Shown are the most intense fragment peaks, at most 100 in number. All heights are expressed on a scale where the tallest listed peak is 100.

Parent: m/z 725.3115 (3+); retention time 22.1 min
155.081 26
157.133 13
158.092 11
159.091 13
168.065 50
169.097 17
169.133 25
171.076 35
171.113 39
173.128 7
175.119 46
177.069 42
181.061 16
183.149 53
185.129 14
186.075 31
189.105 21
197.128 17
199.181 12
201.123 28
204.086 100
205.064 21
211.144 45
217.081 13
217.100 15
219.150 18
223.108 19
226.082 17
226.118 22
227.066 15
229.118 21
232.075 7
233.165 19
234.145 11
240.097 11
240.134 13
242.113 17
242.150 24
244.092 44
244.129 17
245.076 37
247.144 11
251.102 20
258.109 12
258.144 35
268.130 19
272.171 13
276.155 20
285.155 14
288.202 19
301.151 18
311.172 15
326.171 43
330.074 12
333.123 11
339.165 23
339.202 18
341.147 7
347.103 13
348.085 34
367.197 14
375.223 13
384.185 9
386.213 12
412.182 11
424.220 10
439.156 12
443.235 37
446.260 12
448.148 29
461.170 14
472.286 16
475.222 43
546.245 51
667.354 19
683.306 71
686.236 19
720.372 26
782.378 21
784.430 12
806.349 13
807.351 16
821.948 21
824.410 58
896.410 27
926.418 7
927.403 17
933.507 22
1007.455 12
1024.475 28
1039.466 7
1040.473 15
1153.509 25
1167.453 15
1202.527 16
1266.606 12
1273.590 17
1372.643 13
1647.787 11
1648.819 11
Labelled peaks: [(175.119, "y(1) +R"), (386.213, "y(3) +PN"), (443.235, "y(4) +G"), (546.245, "y(5) +C"), (683.306, "y(6) +H"), (782.378, "y(7) +V"), (896.410, "y(8) +N"), (1024.475, "y(9) +Q"), (1153.509, "y(10) +E"), (1266.606, "y(11) +L"), (807.351, "y(14)^2 +DEC"), (205.064, "b(2) +TC"), (333.123, "b(3) +Q"), (448.148, "b(4) +D"), (158.092, "y(1)-NH3"), (1007.455, "y(9)-NH3"), (177.069, "a(2)"), (330.074, "internal DEC-H2O"), (347.103, "internal CQD"), (348.085, "internal DEC"), (461.170, "internal IDEC")]
Rank 1: TCQDIDECLEQNVHCGPNR
Reliability: 99%
Mods: none; Precursor mass error: +6.4 ppm; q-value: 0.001; Precursor neutral mass: 2172.913 Da; Residues whose order the peaks leave open: T1-C2, D6-C8, P17-N18

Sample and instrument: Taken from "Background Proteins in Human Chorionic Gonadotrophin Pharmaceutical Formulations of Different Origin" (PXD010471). The sample is from Homo sapiens. Digested with trypsin. Precursors were fragmented using HCD; instrument: Q Exactive.